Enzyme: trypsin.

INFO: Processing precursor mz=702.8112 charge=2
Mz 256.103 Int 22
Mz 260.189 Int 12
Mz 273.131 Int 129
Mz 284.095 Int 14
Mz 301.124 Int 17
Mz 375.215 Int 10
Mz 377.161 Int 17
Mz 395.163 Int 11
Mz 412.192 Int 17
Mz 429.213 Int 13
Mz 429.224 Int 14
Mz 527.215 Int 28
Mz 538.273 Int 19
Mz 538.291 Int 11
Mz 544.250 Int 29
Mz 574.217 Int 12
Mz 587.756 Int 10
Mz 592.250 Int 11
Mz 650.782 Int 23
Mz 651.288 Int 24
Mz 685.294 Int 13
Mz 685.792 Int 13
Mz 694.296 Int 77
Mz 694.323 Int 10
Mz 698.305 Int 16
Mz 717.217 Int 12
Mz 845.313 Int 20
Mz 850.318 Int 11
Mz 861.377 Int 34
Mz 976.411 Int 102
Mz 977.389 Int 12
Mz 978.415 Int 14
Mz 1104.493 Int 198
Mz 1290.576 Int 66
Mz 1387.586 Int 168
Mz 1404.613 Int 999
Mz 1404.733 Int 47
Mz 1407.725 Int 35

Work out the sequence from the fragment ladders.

Taking the precursor at m/z 702.8112 with its charge of 2+, we get a neutral mass of 1403.608 Da.

Starting from water plus a proton (19.018), the y series reads from the C-terminus:
y? 538.291: +519.273 = a stretch of undetermined residues
y? 698.305: +160.014 = C(+57.02)
y? 861.377: +163.072 = Y
y? 976.411: +115.034 = D
y? 1104.493: +128.082 = K
y? 1290.576: +186.083 = W
Beyond the last y ion, up to the whole peptide (MH+): 114.04 = N

Reading the b ions from the N-terminus, with a proton (1.007) as the start:
b2 301.124: +300.117 = tentatively H + Y, or N + W, order unknown
b3 429.224: +128.100 = K
b4 544.250: +115.026 = D

Result: NWKDYC[+57.0215]{519.273}, incomplete where a mass is shown.

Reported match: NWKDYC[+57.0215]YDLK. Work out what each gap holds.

519.273 Da is YDLK, whose residues add up to 519.269.
The peptide's calculated mass is 1403.618 Da.

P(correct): 0.99
Peak labels: 538.291 is y4 | 698.305 is y5 | 861.377 is y6 | 976.411 is y7 | 1104.493 is y8 | 1290.576 is y9 | 301.124 is b2 | 429.224 is b3 | 544.250 is b4 | 412.192 is b3-NH3 | 527.215 is b4-NH3 | 850.318 is b6-NH3 | 273.131 is a2 | 694.296 is prec-NH3 2+ | 1404.613 is prec